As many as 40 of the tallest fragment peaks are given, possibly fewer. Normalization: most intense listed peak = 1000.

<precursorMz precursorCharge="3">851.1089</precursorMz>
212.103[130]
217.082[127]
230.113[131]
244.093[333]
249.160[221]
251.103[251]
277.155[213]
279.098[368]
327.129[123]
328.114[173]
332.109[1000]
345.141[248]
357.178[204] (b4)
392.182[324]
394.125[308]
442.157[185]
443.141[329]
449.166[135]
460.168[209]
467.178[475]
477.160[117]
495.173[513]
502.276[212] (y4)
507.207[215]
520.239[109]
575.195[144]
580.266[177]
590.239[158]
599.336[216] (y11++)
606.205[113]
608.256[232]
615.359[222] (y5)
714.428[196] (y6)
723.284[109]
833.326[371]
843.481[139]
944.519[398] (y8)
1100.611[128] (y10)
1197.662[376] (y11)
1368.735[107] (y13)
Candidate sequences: {"TAPSTNSSAPAVVGNPGVTEVLAQQR": "90%"}
PTMs: none
Molecular formula: C107H179N33O39
Calculated mass: 2550.3038 Da
Mass error: +0.4 ppm
Intensity explained: 21%
Backbone bonds with an ion: 8 of 25

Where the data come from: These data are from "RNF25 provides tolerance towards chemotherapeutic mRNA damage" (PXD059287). Organism of origin: Homo sapiens. Sample conditions: strain: HAP1; material: cells; dose: 5 µM; time: 4 hours; extract: diGly (ubiquitin remnant) peptide enrichment. The sample was digested using trypsin. Fragmentation by HCD; spectra measured on Q Exactive Plus.